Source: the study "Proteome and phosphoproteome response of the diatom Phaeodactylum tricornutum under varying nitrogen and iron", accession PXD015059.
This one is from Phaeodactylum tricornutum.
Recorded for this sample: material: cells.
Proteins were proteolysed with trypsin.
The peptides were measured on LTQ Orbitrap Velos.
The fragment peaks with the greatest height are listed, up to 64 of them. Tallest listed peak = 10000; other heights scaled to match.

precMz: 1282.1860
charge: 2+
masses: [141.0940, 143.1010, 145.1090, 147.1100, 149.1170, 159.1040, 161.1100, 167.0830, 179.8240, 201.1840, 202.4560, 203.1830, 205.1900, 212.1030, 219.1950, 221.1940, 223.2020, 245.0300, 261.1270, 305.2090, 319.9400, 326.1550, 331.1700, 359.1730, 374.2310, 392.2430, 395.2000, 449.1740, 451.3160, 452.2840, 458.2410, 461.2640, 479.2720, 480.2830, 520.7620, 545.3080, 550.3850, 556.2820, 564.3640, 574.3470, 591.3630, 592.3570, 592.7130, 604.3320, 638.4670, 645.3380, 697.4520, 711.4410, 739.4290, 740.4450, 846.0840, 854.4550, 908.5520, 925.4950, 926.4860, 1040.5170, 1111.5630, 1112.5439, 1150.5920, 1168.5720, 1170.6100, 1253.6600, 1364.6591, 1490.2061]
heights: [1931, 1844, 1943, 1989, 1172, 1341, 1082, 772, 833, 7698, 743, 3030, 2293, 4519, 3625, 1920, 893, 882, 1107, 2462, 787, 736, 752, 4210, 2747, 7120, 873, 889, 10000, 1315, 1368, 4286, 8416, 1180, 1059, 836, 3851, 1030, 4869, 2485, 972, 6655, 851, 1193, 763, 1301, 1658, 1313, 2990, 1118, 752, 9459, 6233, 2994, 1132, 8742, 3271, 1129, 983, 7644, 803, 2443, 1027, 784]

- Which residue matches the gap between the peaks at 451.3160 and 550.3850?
  Gap: 99.0690 | Match: valine (V) | Residue mass: 99.0684

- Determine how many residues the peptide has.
  18 residues.

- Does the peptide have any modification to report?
  Yes, an iTRAQ 8-plex tag on the N-terminus, oxidation on M11 and an iTRAQ 8-plex tag on K18.

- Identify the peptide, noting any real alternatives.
  * [iTRAQ8plex]-SSIFDADAGIM[Oxidation]LNPNFVK[iTRAQ8plex] (prob. 99%)

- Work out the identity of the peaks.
  212.1030 is internal-NP, 261.1270 is internal-IM[Oxidation], 305.2090 is intact tag, 359.1730 is internal-PNF, 392.2430 is b1, 451.3160 is y1, 458.2410 is internal-PNFV, 461.2640 is b2-H2O, 479.2720 is b2, 550.3850 is y2, 564.3640 is a3, 574.3470 is b3-H2O, 592.3570 is b3, 697.4520 is y3, 739.4290 is b4, 854.4550 is b5, 908.5520 is y5, 925.4950 is b6, 1040.5170 is b7, 1111.5630 is b8, 1168.5720 is b9